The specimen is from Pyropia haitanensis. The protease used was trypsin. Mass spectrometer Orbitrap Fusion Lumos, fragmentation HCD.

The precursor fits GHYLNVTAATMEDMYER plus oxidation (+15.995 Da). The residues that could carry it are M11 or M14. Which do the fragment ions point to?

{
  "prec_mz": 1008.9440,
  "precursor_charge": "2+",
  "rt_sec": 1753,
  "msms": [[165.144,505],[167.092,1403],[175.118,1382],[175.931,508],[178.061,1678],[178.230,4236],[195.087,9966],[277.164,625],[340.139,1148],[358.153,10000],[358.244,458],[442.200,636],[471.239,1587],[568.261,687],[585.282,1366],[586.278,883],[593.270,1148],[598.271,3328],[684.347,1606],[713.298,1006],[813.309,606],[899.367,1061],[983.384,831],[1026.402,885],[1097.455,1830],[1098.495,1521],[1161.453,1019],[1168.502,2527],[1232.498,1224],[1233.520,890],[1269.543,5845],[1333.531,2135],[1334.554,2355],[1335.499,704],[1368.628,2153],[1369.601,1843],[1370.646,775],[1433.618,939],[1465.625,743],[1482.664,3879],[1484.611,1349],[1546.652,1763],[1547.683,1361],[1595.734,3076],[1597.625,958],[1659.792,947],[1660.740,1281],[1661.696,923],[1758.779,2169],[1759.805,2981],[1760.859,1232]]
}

The ions y_4 at 598.271 and y_5 at 713.298 fit M11 and not M14. The residue carrying it is M11: GHYLNVTAATM[+15.9949]EDMYER.

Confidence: 99%
Fragment assignments:
* 167.092 = a_2
* 175.118 = y_1
* 195.087 = b_2
* 340.139 = b_3-H2O
* 358.153 = b_3
* 471.239 = b_4
* 568.261 = b_5-NH3
* 585.282 = b_5
* 598.271 = y_4
* 684.347 = b_6
* 713.298 = y_5
* 1097.455 = y_9-CH4SO
* 1161.453 = y_9
* 1168.502 = y_10-CH4SO
* 1232.498 = y_10
* 1269.543 = y_11-CH4SO
* 1333.531 = y_11
* 1482.664 = y_13-CH4SO
* 1546.652 = y_13
* 1595.734 = y_14-CH4SO